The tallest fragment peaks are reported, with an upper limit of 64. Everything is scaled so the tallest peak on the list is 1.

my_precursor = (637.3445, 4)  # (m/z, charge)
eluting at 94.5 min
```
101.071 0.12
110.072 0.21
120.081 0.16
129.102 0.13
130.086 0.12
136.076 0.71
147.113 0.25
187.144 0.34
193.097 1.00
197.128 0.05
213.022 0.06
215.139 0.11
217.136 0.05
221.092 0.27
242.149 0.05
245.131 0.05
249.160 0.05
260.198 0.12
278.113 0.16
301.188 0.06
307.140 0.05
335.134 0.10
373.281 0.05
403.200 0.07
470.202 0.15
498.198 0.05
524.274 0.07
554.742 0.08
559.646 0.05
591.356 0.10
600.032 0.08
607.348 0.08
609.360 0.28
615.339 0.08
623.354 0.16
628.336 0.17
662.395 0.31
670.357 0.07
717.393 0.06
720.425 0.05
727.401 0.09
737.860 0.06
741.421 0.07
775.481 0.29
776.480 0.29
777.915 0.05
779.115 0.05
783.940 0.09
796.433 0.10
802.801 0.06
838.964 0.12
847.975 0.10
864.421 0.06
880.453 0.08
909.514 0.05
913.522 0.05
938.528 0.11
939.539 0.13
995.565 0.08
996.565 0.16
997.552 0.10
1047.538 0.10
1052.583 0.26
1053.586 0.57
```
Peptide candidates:
* VDLHFIALVHVDGHLYELDGRK: about even, 60%
* something else: about even, 40%
Peak labels:
```
101.071 0.12 unassigned
110.072 0.21 imm(H)
120.081 0.16 imm(F)
129.102 0.13 y1-H2O
130.086 0.12 y1-NH3
136.076 0.71 imm(Y)
147.113 0.25 y1
187.144 0.34 unassigned
193.097 1.00 unassigned
197.128 0.05 unassigned
213.022 0.06 unassigned
215.139 0.11 unassigned
217.136 0.05 unassigned
221.092 0.27 unassigned
242.149 0.05 unassigned
245.131 0.05 unassigned
249.160 0.05 unassigned
260.198 0.12 unassigned
278.113 0.16 unassigned
301.188 0.06 unassigned
307.140 0.05 unassigned
335.134 0.10 unassigned
373.281 0.05 unassigned
403.200 0.07 unassigned
470.202 0.15 unassigned
498.198 0.05 unassigned
524.274 0.07 unassigned
554.742 0.08 unassigned
559.646 0.05 unassigned
591.356 0.10 unassigned
600.032 0.08 unassigned
607.348 0.08 unassigned
609.360 0.28 unassigned
615.339 0.08 unassigned
623.354 0.16 unassigned
628.336 0.17 unassigned
662.395 0.31 unassigned
670.357 0.07 unassigned
717.393 0.06 y6
720.425 0.05 unassigned
727.401 0.09 unassigned
737.860 0.06 unassigned
741.421 0.07 unassigned
775.481 0.29 unassigned
776.480 0.29 unassigned
777.915 0.05 unassigned
779.115 0.05 unassigned
783.940 0.09 unassigned
796.433 0.10 b7
802.801 0.06 unassigned
838.964 0.12 unassigned
847.975 0.10 unassigned
864.421 0.06 unassigned
880.453 0.08 y7
909.514 0.05 b8
913.522 0.05 unassigned
938.528 0.11 unassigned
939.539 0.13 unassigned
995.565 0.08 unassigned
996.565 0.16 unassigned
997.552 0.10 unassigned
1047.538 0.10 unassigned
1052.583 0.26 unassigned
1053.586 0.57 unassigned
```

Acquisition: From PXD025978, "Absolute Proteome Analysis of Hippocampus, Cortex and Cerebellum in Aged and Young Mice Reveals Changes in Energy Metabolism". Sample organism: Mus musculus. Experimental condition: strain: C57BL/10J; extract: SDS lysate, MED FASP LysC and trypsin digest. Peptides were generated by digestion with trypsin. Peptides were fragmented with HCD and the spectra were recorded on Q Exactive HF.